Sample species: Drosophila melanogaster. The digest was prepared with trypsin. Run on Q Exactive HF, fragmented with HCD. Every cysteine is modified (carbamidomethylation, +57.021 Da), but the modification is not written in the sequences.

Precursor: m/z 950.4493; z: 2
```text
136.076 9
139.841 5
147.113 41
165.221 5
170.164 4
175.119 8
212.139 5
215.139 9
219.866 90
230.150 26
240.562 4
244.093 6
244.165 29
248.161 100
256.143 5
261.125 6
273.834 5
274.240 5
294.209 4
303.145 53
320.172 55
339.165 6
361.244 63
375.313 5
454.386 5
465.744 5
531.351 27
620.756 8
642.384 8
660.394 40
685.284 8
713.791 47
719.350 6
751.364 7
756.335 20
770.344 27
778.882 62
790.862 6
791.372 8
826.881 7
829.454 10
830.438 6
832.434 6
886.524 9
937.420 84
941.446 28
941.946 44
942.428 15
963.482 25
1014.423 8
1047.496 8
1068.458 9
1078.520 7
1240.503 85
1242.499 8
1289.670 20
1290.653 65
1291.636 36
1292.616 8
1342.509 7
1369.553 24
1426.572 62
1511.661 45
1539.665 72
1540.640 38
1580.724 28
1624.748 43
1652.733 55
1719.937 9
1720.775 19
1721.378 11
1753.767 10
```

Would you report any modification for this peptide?
No, there is none to report.

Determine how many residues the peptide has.
17 residues long.

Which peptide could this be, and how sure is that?
1. YRPGYNADMGDEGLLTK	0.99

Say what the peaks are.
immonium Y (136.08), y1 (147.11), int. LT (215.14), y2-18 (230.15), y2 (248.16), b2-17 (303.15), b2 (320.17), y3 (361.24), y5 (531.35), b11(2+) (620.76), y6-18 (642.38), y6 (660.39), b12(2+) (685.28), b13(2+) (713.79), b6 (751.36), b14(2+) (770.34), y15(2+) (790.86), b15(2+) (826.88), y8 (832.43), b8 (937.42), precursor-18(2+) (941.45), precursor-17(2+) (941.95), y9 (963.48), b9 (1068.46), y10 (1078.52), b11 (1240.50), b12 (1369.55), b13 (1426.57), a14 (1511.66), b14 (1539.67), y15 (1580.72), a15 (1624.75), b15 (1652.73), b16 (1753.77)